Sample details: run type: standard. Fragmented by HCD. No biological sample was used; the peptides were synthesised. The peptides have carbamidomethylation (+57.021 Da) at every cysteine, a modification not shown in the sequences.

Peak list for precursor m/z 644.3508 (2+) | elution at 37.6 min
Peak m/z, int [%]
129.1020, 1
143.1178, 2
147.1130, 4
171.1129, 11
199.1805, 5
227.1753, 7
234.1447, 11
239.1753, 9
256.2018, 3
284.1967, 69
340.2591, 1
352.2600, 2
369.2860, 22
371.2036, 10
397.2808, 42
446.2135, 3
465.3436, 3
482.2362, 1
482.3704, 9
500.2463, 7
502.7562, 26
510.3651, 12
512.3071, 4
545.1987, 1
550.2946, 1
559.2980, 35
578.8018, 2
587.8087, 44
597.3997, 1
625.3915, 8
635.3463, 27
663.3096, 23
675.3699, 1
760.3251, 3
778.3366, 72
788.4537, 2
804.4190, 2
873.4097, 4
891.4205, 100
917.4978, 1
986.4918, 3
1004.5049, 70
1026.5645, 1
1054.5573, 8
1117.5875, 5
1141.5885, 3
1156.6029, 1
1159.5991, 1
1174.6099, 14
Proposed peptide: IGILLDYEHSK
Conf.: 99%
Formula: C59H94N14O18 | Monoisotopic mass: 1286.6871 Da | Explained intensity: 97% | Backbone bonds with an ion: 10 of 10
Interpreted peaks: y1 at 147.1130, y2 at 234.1447, y3 at 371.2036, y4 at 500.2463, y5 at 663.3096, y6 at 778.3366, y7 at 891.4205, y7^2 at 446.2135, y8 at 1004.5049, y8^2 at 502.7562, y9 at 1117.5875, y9^2 at 559.2980, y10 at 1174.6099, y10^2 at 587.8087, b2 at 171.1129, b3 at 284.1967, b4 at 397.2808, b5 at 510.3651, b6 at 625.3915, b7 at 788.4537, b8 at 917.4978, b9 at 1054.5573, b10 at 1141.5885, y1-H2O at 129.1020, y4-H2O at 482.2362, y6-H2O at 760.3251, y7-H2O at 873.4097, y8-H2O at 986.4918, y9-H2O^2 at 550.2946, y10-H2O at 1156.6029, y10-H2O^2 at 578.8018, a2 at 143.1178, a3 at 256.2018, a4 at 369.2860, a5 at 482.3704, a6 at 597.3997, a9 at 1026.5645, prec-H2O^2 at 635.3463, internal-IL-CO at 199.1805, internal-IL at 227.1753, internal-ILL at 340.2591, internal-DYEH at 545.1987